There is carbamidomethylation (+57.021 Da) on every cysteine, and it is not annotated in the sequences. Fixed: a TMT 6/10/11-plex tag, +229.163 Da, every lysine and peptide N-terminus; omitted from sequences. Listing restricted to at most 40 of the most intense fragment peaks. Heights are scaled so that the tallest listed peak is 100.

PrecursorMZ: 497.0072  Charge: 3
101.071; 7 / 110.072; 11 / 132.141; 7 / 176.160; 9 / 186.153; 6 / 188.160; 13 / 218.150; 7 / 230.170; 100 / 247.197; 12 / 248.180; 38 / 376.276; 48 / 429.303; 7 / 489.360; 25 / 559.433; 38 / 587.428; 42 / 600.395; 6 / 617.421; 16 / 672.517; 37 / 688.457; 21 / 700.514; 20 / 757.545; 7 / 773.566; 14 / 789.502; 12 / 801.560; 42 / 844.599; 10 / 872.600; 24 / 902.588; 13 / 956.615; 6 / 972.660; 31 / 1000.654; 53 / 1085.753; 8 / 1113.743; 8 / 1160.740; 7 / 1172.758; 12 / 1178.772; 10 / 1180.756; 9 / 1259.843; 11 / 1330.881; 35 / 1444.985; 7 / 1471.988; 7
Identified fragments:
y1 +K 376.276
y2 +I 489.360
y3 +Q 617.421
y4 +A 688.457
y5 +T 789.502
y6 +I 902.588
b1 +K 587.428
b2 +I 700.514
b3 +T 801.560
b4 +A 872.600
b5 +Q 1000.654
b6 +I 1113.743
y3-NH3 600.395
a1 559.433
a2 672.517
a3 773.566
a4 844.599
a5 972.660
a6 1085.753
immonium Q 101.071
cleaved tag 230.170
Sequence: KITAQIK [firm]
Mods: only the fixed ones
Calculated mass: 1488.0008 Da
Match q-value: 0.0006
Observed mass: 1488.000 Da
Stretches of unproven order: none

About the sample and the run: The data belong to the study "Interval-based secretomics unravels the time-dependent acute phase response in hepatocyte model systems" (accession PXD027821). organism=Homo sapiens. Conditions of this sample: material: secretome (cell culture supernatant). Enzymatic digestion was performed using trypsin. Analysis was carried out on Q Exactive.